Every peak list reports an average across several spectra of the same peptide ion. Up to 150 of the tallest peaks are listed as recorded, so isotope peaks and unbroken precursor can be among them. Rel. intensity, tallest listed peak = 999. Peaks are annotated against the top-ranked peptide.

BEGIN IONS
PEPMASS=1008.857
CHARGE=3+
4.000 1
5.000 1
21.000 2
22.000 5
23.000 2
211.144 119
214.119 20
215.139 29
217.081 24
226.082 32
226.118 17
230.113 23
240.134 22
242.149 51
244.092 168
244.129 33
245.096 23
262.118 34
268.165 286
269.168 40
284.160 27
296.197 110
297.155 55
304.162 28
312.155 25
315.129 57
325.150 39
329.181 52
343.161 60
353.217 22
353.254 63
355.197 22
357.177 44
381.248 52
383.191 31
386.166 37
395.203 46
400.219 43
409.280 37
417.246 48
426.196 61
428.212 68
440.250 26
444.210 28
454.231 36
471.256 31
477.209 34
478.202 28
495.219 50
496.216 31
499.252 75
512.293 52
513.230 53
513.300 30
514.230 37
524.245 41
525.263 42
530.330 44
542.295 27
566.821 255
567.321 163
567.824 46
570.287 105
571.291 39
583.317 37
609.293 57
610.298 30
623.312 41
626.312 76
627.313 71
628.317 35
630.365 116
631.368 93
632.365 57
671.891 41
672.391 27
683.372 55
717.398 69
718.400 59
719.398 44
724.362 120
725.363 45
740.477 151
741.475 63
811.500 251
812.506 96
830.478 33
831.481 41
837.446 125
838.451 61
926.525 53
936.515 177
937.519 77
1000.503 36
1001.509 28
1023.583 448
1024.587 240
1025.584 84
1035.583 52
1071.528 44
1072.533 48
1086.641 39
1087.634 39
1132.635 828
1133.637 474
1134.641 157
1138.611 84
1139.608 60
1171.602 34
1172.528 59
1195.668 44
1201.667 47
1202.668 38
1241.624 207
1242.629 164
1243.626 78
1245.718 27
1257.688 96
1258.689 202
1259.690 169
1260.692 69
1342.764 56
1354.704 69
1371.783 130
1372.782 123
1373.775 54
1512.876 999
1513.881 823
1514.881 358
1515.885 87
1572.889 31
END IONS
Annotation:
304.162  y2 +ER
417.246  y3 +L
530.330  y4 +I
811.500  y7 +API
926.525  y8 +D
1023.583  y9 +P
512.293  y9(2+)
1138.611  y10 +D
1241.624  y11 +C
1354.704  y12 +L
1171.602  y22(2+)
244.092  b3 +AGD
357.177  b4 +I
428.212  b5 +A
499.252  b6 +A
570.287  b7 +A
683.372  b8 +I
1195.668  b13
400.219  y3-NH3
226.082  b3-H2O
329.181  a4
471.256  a6
542.295  a7
214.119  internal-AAA
242.149  internal-AIG
245.096  b3 iso1
571.291  b7 iso1
812.506  y7 iso1
1024.587  y9 iso1
1025.584  y9 iso2
1139.608  y10 iso1
1242.629  y11 iso1
1243.626  y11 iso2
Assignment: AGDIAAAIGLKDVTTGDTLCDPDAPIILER
Estimated confidence: 0.99
Elemental formula: C130H218N34O46S | Theoretical neutral mass: 3023.5485 Da | Backbone bonds with an ion: 16 of 29 | Source protein: Elongation factor G (fusA, P0A6M8) | Residues: 379-408 | Protein's organism: Escherichia coli | Residues the ladder does not order: A1-D3, G9-V13, T14-T18, A24-I26, E29-R30

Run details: Taxonomy: Escherichia coli. Fragmentation = HCD.